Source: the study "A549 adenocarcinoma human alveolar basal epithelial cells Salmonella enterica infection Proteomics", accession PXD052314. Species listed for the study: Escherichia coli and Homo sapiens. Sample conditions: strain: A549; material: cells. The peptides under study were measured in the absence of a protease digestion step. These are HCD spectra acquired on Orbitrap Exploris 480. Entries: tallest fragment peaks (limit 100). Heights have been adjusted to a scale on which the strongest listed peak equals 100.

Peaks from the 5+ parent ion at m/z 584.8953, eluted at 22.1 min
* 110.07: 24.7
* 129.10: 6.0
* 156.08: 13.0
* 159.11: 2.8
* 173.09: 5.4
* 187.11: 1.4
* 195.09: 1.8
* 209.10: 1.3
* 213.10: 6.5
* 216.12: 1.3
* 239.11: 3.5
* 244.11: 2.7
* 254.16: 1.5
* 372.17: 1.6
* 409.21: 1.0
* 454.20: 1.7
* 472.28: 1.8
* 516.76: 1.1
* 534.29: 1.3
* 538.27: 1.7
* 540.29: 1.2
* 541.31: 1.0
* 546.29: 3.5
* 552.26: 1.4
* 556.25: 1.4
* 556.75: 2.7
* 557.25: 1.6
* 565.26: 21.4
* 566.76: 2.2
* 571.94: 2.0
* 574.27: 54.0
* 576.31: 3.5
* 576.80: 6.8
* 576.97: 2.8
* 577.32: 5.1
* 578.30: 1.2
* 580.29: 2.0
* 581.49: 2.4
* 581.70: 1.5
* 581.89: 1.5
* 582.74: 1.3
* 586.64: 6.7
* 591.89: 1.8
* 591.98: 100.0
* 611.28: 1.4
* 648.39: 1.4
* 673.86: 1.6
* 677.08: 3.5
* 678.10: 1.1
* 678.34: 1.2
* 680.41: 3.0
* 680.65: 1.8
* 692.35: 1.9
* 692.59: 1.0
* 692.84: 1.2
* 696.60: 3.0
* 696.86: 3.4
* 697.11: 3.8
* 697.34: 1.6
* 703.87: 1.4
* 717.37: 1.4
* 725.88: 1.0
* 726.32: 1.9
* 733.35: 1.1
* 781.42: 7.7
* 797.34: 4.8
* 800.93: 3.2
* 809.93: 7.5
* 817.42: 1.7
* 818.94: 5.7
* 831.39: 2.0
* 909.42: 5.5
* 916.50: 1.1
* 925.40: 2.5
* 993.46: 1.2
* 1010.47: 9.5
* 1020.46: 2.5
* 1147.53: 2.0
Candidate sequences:
1. HTMRYKSQDPRNPHNDRFVLSKGH (confidence 0.90)
Modified residues: none
Formula: C125H194N44O36S
Error: -0.7 ppm
Source protein: Transketolase (TKT, P29401)
Species: Homo sapiens
Observed mass: 2919.440 Da
Residues the ladder does not order: H1-T2, M3-K6, S7-Q8, P10-N12, P13-D16, R17-V19, L20-K22
Matched peaks:
110.07 → H immonium
156.08 → y1
195.09 → y2-H2O
213.10 → y2
239.11 → b2
254.16 → internal-PR
409.21 → b6 2+
472.28 → y8 2+
516.76 → b8 2+
541.31 → y5
552.26 → internal-TMRY
565.26 → b9-H2O 2+
574.27 → b9 2+
578.30 → y10-NH3 2+
581.49 → p-NH3 5+
591.98 → y15 3+
703.87 → y12 2+
817.42 → b6
1147.53 → b9